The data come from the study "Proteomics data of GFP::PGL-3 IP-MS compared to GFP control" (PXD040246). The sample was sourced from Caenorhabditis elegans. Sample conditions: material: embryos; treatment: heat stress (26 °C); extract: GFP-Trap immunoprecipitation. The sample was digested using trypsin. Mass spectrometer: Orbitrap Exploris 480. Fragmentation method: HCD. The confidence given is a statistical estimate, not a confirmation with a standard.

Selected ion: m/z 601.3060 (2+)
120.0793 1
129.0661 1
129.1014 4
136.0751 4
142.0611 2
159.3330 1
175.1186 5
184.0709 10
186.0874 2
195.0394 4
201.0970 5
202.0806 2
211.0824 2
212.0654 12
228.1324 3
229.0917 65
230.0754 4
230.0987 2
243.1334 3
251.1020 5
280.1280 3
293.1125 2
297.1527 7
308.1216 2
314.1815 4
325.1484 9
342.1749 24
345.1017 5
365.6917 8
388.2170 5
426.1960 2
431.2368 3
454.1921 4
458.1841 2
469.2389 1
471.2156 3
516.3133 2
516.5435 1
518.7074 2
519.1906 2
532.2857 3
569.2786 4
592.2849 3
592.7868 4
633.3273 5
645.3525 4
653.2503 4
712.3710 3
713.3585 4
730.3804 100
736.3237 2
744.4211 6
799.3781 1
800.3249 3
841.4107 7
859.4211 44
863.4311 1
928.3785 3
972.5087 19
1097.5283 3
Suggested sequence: NDDLVEKPGSK (highly likely)
Modified residues: none | Elemental formula: C50H84N14O20 | Calculated monoisotopic mass: 1200.5986 Da | Matched intensity: 11% | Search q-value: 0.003 | Source protein: Beta-lactamase-related domain-containing protein (lact-9, O62481) | Stretches of unproven order: N1-D2, P8-K11
Explained peaks:
* 388.2170 = y4
* 516.3133 = y5
* 645.3525 = y6
* 744.4211 = y7
* 230.0754 = b2
* 345.1017 = b3
* 458.1841 = b4
* 129.1014 = y1-H2O
* 212.0654 = b2-H2O
* 202.0806 = a2
* 592.7868 = precursor-NH3++
Probable second peptide in the scan: NNIEPTTGAQR, charge 2, m/z 600.80; its peaks: y1 175.1186, b2 229.0917, b3 342.1749, y4 431.2368, b4 471.2156, y6 633.3273, y7 730.3804, y8 859.4211, y9 972.5087